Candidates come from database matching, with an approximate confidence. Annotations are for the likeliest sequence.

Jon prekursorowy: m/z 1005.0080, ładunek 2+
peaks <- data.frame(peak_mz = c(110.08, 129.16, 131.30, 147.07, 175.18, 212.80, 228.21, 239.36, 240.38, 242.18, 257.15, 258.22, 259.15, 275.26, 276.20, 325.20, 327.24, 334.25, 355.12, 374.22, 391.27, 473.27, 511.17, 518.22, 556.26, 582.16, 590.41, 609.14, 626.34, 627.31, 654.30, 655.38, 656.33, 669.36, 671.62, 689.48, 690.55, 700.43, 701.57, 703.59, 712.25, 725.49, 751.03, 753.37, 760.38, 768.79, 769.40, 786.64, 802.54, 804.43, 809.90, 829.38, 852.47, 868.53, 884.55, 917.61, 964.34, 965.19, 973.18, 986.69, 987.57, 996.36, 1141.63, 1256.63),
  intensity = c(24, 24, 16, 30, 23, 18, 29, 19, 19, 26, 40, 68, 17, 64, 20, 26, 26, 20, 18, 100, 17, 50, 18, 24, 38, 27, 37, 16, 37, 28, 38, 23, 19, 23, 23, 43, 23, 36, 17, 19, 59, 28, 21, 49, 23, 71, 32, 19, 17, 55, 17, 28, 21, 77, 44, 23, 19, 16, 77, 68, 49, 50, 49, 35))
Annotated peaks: 147.07 [y1] | 275.26 [y2] | 374.22 [y3] | 473.27 [y4] | 700.43 [y6] | 829.38 [y7] | 1141.63 [y10] | 1256.63 [y11] | 884.55 [y15++] | 242.18 [b2] | 654.30 [b5] | 753.37 [b6] | 868.53 [b7] | 257.15 [y2-H2O] | 669.36 [y12-H2O++] | 626.34 [a5] | 996.36 [prec-H2O++] | 110.08 [H immonium] | 701.57 [y6 iso1]
Putative IDs:
* LQM[+15.9949]QHVDPSQENIVVQK (high)
Formula: C85H141N25O29S
Calculated monoisotopic mass: 2008.0048 Da
Precursor mass error: -1.7 ppm
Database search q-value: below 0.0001
Order not shown by the fragments: L1-Q2, M3-H5, P8-Q10, N12-I13

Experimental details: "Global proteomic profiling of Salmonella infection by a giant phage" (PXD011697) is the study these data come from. Experimental condition: organism: Salmonella enterica serovar Typhimurium; material: cells; medium: M9CA medium with glucose. The sample was digested using trypsin. MS/MS acquired on Orbitrap Fusion Lumos. MS2 resolution: low (0.5 m/z tolerance).